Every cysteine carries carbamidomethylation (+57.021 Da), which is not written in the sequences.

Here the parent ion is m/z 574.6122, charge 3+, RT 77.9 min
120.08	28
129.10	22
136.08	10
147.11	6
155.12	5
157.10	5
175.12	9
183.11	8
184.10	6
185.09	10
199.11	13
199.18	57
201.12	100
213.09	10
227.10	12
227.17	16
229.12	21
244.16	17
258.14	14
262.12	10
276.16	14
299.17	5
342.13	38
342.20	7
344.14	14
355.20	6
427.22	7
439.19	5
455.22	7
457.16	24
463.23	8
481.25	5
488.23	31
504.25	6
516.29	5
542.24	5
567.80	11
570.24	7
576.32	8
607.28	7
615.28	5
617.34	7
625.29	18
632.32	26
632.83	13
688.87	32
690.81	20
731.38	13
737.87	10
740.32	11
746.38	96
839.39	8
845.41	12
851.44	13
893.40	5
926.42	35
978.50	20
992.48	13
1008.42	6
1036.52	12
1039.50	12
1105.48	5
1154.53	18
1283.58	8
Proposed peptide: LLDPEDISVDHPDEK [99%]
Formula: C74H116N18O29; Calculated mass: 1720.8156 Da; Error: -0.5 ppm; Matched intensity: 38%; Bond coverage: 12 of 14; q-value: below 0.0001; Neutral mass: 1720.815 Da; Residues whose order the peaks leave open: P12-D13
Identified fragments:
120.08	28 = n/a
129.10	22 = y1-H2O
136.08	10 = n/a
147.11	6 = y1
155.12	5 = n/a
157.10	5 = n/a
175.12	9 = n/a
183.11	8 = n/a
184.10	6 = n/a
185.09	10 = n/a
199.11	13 = n/a
199.18	57 = a2
201.12	100 = n/a
213.09	10 = n/a
227.10	12 = n/a
227.17	16 = b2
229.12	21 = n/a
244.16	17 = n/a
258.14	14 = y2-H2O
262.12	10 = n/a
276.16	14 = y2
299.17	5 = n/a
342.13	38 = DPE internal
342.20	7 = b3
344.14	14 = n/a
355.20	6 = n/a
427.22	7 = n/a
439.19	5 = SVDH internal
455.22	7 = LDPE internal
457.16	24 = DPED internal
463.23	8 = n/a
481.25	5 = n/a
488.23	31 = y4
504.25	6 = n/a
516.29	5 = n/a
542.24	5 = PEDIS internal
567.80	11 = n/a
570.24	7 = n/a
576.32	8 = n/a
607.28	7 = y5-H2O
615.28	5 = n/a
617.34	7 = n/a
625.29	18 = y5
632.32	26 = n/a
632.83	13 = n/a
688.87	32 = n/a
690.81	20 = y12++
731.38	13 = n/a
737.87	10 = n/a
740.32	11 = y6
746.38	96 = n/a
839.39	8 = y7
845.41	12 = n/a
851.44	13 = n/a
893.40	5 = n/a
926.42	35 = y8
978.50	20 = n/a
992.48	13 = n/a
1008.42	6 = n/a
1036.52	12 = n/a
1039.50	12 = y9
1105.48	5 = n/a
1154.53	18 = y10
1283.58	8 = y11

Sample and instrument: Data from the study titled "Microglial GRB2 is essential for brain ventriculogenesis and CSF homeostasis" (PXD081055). The specimen is from Mus musculus. Experimental condition: material: whole brain; genotype: wild type (Grb2 fl/fl control). Digestion: trypsin. Instrument = Q Exactive Plus; fragmentation = HCD.